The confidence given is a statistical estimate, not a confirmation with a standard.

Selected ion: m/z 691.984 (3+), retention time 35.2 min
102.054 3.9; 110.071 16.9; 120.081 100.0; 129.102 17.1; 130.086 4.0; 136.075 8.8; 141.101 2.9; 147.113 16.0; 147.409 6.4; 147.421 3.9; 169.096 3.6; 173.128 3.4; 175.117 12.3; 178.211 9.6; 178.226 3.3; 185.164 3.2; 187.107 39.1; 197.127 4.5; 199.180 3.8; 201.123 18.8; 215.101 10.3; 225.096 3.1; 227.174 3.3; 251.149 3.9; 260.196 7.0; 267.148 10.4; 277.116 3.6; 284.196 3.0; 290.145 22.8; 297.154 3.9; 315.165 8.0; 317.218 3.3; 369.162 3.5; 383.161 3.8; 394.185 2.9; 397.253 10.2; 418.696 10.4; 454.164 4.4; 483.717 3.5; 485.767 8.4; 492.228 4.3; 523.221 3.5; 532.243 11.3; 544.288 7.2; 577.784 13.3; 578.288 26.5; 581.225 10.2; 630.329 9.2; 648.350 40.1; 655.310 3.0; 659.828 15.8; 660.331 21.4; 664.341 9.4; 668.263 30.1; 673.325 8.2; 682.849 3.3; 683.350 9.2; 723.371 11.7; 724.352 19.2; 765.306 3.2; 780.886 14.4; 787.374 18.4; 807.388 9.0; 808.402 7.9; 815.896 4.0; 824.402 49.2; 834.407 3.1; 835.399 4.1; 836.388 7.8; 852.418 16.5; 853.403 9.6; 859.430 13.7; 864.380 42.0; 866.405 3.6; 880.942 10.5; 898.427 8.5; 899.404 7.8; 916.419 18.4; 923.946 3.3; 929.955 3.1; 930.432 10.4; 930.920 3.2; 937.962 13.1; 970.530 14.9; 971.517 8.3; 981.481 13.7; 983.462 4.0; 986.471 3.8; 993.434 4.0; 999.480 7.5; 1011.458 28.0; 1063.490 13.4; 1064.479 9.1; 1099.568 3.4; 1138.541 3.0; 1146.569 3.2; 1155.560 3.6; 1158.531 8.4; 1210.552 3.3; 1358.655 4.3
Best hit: DVNDHSPVFFENEM(+15.99)HLK [confident]
Elemental formula: C91H132N24O30S | Calculated monoisotopic mass: 2072.9262 Da | Explained intensity: 52% | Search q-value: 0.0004 | Neutral mass: 2072.930 Da | Cleavage: one end was not made by the enzyme | Order not shown by the fragments: D1-V2, N3-D4
Peak labels:
* 102.054 = imm(E)
* 110.071 = imm(H)
* 120.081 = imm(F)
* 129.102 = y1-H2O
* 130.086 = y1-NH3
* 147.113 = y1
* 187.107 = a2
* 197.127 = int(PV)
* 215.101 = b2
* 225.096 = int(HS)
* 251.149 = int(HL)
* 260.196 = y2
* 277.116 = int(FE)
* 383.161 = b7++
* 394.185 = y6++
* 397.253 = y3
* 454.164 = int(NDHS)
* 532.243 = y8++
* 544.288 = y4
* 581.225 = b5
* 655.310 = y10++
* 668.263 = b6
* 673.325 = y5
* 723.371 = y6-CH4SO
* 765.306 = b7
* 787.374 = y6
* 807.388 = y13-NH3++
* 815.896 = y13++
* 836.388 = a8
* 852.418 = y7-CH4SO
* 864.380 = b8
* 898.427 = y7-H2O
* 899.404 = y7-NH3
* 916.419 = y7
* 930.432 = y15++
* 930.920 = y15++ 13C
* 983.462 = a9
* 993.434 = b9-H2O
* 999.480 = y8-CH4SO
* 1011.458 = b9
* 1063.490 = y8
* 1064.479 = y8 13C
* 1146.569 = y9-CH4SO
* 1158.531 = b10
* 1210.552 = y9

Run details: Conditions of this sample: run type: standard; material: synthetic tryptic peptide pool. Peptides were fragmented with HCD and the spectra were recorded on Orbitrap Fusion ETD. Origin: chemical peptide synthesis.